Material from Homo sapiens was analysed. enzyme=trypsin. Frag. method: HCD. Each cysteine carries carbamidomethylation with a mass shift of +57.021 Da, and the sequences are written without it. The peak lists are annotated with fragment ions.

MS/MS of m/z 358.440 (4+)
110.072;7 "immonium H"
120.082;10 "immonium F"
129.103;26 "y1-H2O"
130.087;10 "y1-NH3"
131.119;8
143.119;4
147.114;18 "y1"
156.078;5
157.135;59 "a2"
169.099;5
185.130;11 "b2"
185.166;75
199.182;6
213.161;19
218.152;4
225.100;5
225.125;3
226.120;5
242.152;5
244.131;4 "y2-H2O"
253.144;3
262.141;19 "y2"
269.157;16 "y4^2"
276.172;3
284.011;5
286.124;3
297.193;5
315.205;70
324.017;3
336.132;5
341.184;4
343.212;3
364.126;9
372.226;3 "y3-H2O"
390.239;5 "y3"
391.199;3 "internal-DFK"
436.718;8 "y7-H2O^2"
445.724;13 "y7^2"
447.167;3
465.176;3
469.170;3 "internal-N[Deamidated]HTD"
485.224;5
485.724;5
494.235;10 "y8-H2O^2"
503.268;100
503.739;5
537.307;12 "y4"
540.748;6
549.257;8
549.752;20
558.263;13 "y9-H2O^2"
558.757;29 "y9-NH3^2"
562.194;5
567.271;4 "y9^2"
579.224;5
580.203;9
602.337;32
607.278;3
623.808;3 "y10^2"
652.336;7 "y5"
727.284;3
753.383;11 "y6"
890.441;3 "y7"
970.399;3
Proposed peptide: AILQN[Deamidated]HTDFKDK 60%; else AILQ[Deamidated]NHTDFKDK 40%
Source protein: Histone-arginine methyltransferase CARM1 (CARM1, Q86X55)
Protein's organism: Homo sapiens